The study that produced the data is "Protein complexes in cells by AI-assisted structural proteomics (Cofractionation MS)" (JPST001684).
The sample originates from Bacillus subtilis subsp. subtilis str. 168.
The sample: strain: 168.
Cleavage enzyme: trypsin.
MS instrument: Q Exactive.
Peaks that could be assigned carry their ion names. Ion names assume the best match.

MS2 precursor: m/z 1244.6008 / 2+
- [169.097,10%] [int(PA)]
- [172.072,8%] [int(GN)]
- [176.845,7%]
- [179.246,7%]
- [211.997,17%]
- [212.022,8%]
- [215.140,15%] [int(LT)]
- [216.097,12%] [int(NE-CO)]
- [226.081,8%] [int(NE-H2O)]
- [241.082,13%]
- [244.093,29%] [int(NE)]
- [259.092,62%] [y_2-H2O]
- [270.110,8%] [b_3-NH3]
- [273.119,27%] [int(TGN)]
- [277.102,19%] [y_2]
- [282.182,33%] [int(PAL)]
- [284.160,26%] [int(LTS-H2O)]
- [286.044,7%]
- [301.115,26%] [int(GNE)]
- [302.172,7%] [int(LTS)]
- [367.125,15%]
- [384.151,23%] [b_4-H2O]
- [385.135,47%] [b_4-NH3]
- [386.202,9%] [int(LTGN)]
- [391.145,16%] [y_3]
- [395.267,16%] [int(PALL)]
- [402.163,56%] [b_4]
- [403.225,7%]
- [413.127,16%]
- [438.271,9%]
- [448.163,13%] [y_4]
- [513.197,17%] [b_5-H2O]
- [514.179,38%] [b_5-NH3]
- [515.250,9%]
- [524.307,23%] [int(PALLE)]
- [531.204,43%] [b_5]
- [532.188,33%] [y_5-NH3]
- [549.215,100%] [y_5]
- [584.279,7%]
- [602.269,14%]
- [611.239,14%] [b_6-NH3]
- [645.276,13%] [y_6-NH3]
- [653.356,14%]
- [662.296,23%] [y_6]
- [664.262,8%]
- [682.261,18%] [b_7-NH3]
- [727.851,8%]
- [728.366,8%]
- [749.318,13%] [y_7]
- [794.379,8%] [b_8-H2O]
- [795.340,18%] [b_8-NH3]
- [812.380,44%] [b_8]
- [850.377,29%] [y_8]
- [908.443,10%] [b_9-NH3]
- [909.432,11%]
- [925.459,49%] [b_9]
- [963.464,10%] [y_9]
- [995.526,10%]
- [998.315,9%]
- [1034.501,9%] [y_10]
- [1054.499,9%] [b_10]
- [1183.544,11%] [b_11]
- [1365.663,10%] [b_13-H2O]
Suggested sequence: QGTDEPALLEESIAALTSLTGNEE
Match confidence: very strong
Modified residues: none | Elemental formula: C104H170N26O44 | Mass error: +0.3 ppm | Bond coverage: 15 of 23 | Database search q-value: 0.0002 | From protein: Flagellum-specific ATP synthase (fliI, P23445) | Precursor neutral mass: 2487.187 Da | Residues whose order the peaks leave open: Q1-D4, P6-L8, S12-A14